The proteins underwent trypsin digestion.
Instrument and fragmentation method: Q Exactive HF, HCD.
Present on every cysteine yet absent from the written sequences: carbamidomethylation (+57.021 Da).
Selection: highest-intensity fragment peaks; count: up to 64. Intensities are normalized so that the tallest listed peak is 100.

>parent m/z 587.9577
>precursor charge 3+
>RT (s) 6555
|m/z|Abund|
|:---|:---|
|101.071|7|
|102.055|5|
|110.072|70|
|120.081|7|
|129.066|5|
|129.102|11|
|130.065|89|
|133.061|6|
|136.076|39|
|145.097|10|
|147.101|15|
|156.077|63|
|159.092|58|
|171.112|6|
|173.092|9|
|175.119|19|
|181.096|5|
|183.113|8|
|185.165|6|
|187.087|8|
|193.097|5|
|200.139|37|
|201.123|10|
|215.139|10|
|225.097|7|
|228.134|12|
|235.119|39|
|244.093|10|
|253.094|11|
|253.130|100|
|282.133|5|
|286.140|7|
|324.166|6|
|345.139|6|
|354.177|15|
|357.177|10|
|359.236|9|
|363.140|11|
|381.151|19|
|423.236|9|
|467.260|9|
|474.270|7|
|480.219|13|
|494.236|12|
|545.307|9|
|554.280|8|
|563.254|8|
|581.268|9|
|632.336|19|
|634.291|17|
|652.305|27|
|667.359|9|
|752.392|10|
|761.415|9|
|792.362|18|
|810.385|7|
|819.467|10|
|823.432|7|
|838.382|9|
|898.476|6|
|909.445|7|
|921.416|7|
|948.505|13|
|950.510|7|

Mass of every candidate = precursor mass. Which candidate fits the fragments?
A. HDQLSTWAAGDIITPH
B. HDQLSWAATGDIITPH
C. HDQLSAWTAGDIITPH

C (HDQLSAWTAGDIITPH). Per candidate, the matched b and y ions number 10 for A, 10 for B and 12 for C.

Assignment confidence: confident, 99%
Labelled peaks: y2 253.13 | imm. H 110.07 | y1 156.08 | imm. W 159.09 | y2-H2O 235.12 | b6 652.31 | b3 381.15 | b6-H2O 634.29 | y3 354.18 | b4 494.24 | b2 253.09 | b3-H2O 363.14 | y7 752.39 | internal TA-CO 145.10 | internal IT 215.14 | internal DQ 244.09 | internal LS 201.12 | internal DQL 357.18 | y4 467.26 | b5 581.27 | internal TA 173.09 | b7 838.38 | internal LS-H2O 183.11 | b5-H2O 563.25 | imm. Q 101.07 | internal GDI 286.14 | a2 225.10 | b8-H2O 921.42 | a7 810.39 | y8 823.43 | internal TAGD 345.14 | b5-H2O²⁺ 282.13 | internal AG 129.07